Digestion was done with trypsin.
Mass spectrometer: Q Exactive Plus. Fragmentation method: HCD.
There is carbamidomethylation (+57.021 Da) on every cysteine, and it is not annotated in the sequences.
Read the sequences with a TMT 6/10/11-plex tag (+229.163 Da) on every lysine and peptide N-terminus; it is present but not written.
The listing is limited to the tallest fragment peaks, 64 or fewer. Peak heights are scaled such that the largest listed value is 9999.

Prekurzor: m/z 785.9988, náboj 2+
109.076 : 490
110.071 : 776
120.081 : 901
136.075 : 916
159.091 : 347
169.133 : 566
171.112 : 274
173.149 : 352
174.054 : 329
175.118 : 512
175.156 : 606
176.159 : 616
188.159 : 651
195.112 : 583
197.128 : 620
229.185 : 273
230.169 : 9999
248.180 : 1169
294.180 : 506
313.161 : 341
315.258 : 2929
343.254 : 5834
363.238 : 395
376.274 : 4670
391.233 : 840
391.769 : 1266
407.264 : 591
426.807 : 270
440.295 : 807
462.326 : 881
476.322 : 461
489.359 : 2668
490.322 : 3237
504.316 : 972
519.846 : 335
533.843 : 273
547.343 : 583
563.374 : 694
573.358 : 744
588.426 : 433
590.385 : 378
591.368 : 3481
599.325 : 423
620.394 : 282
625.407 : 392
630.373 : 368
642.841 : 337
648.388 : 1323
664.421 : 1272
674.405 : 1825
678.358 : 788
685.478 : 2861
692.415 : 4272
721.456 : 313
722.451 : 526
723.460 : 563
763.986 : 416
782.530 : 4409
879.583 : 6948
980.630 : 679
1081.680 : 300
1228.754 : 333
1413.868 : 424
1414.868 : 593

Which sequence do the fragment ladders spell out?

The precursor has m/z 785.9988 and charge 2+, which gives a neutral mass of 1569.983 Da.

y series, C-terminal end first, starting from the mass of water plus a proton (19.018):
y1 376.274: +357.256 = K(+229.16)
y2 489.359: +113.085 = L/I
y3 588.426: +99.067 = V
y4 685.478: +97.052 = P
y5 782.530: +97.052 = P
y6 879.583: +97.053 = P
y7 980.630: +101.047 = T
y8 1081.680: +101.050 = T
y9 1228.754: +147.074 = F
Remaining mass between the last y ion and MH+: 342.24 = L/I with the terminal +229.16

b series (read from the N-terminus; start 1.007, a proton):
b1 343.254: +342.247 = L/I with the terminal +229.16
b2 490.322: +147.068 = F
b3 591.368: +101.046 = T
b4 692.415: +101.047 = T

Result: LFTTPPPVIK, 1569.990 Da (calculated). The mass differences alone cannot distinguish L from I.

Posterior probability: 99%
Peak labels:
- intact tag, 230.17
- y6, 879.58
- b1, 343.25
- y1, 376.27
- y5, 782.53
- b4, 692.42
- b3, 591.37
- b2, 490.32
- a1, 315.26
- y4, 685.48
- y2, 489.36
- b4-H2O, 674.41
- a4, 664.42
- y5++, 391.77
- internal-PPPVI, 504.32
- imm(F), 120.08
- a2, 462.33
- internal-PPPV, 391.23
- y6++, 440.30
- b3-H2O, 573.36
- a3, 563.37
- y7, 980.63
- internal-PV, 197.13
- internal-PPVI, 407.26
- internal-PP, 195.11
- internal-PV-CO, 169.13
- internal-PPV, 294.18
- y3, 588.43
- y9, 1228.75
- y8, 1081.68